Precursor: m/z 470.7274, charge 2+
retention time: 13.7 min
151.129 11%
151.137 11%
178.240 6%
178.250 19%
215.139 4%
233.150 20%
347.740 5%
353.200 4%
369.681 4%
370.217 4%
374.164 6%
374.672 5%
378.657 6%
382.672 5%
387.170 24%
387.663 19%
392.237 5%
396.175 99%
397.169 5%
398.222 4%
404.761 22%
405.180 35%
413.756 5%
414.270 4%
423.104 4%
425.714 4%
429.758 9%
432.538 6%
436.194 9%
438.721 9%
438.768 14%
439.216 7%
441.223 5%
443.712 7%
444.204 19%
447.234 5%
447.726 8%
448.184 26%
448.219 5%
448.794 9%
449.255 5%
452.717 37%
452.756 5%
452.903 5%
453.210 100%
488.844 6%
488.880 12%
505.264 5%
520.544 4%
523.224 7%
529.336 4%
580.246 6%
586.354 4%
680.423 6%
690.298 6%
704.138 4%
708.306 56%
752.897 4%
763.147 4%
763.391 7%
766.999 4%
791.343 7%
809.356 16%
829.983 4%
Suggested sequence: SPNHSGQTL
Probability: 98%
Molecular formula: C38H61N13O15; Explained intensity: 35%; Cleavages seen: 5 of 8; Organism: Homo sapiens
Annotation: 233.150 is y2, 505.264 is y5, 436.194 is b4, 523.224 is b5, 580.246 is b6, 708.306 is b7, 809.356 is b8, 405.180 is b8^2+, 215.139 is y2-H2O, 369.681 is y7-H2O^2+, 690.298 is b7-H2O, 791.343 is b8-H2O, 396.175 is b8-H2O^2+, 374.164 is int SGQT

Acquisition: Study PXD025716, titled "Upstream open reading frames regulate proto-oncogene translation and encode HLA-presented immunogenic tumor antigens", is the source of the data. Sample: Homo sapiens. The sample: material: CD34-enriched hematopoietic progenitor cells from mobilized blood; clinical group: benign (no hematological malignancy); extract: HLA class I peptides (W6/32 immunoaffinity); method: nano-LC-MS/MS, Orbitrap Fusion Lumos, CID, positive. The peptides under study were measured in the absence of a protease digestion step. The experiment used CID for fragmentation.